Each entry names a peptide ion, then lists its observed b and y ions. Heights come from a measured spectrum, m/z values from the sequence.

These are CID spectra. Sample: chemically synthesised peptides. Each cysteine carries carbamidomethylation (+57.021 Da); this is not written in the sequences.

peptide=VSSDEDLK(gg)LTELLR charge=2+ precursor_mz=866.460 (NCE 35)
[288.203, 8](y2) [389.167, 4](b4) [401.287, 24](y3)
[493.803, 1](y7(2+)) [518.209, 3](b5) [530.330, 33](y4)
[550.345, 3](y8(2+)) [551.275, 1](b9(2+)) [601.799, 1](b10(2+))
[607.859, 2](y9(2+)) [631.377, 71](y5) [633.236, 9](b6)
[666.320, 2](b11(2+)) [672.380, 7](y10(2+)) [729.894, 9](y11(2+))
[744.461, 100](y6) [746.320, 12](b7) [773.410, 36](y12(2+))
[779.404, 2](b13(2+)) [816.926, 20](y13(2+)) [986.599, 61](y7)
[988.458, 30](b8) [1099.683, 28](y8) [1101.542, 27](b9)
[1202.590, 14](b10) [1214.710, 26](y9) [1331.633, 12](b11)
[1343.753, 9](y10) [1444.717, 8](b12) [1458.780, 5](y11)
[1545.812, 2](y12) [1557.801, 17](b13)

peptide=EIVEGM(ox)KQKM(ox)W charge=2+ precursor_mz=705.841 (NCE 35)
[243.134, 27](b2) [352.133, 55](y2) [471.245, 36](b4)
[480.228, 27](y3) [530.279, 27](b9(2+)) [535.244, 36](y8(2+))
[584.778, 100](y9(2+)) [603.797, 82](b10(2+)) [608.286, 18](y4)
[641.320, 91](y10(2+)) [675.302, 18](b6) [736.381, 27](y5)
[931.455, 18](b8) [940.438, 64](y7) [1059.550, 91](b9)
[1069.480, 27](y8) [1168.549, 18](y9)

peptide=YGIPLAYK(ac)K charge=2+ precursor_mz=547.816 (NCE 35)
[221.092, 9](b2) [317.218, 2](y2) [334.176, 19](b3)
[381.231, 18](y6(2+)) [431.229, 1](b4) [437.773, 7](y7(2+))
[480.282, 3](y3) [615.350, 2](b6) [664.403, 2](y5)
[761.456, 100](y6) [778.413, 1](b7) [874.540, 1](y7)
[948.519, 3](b8)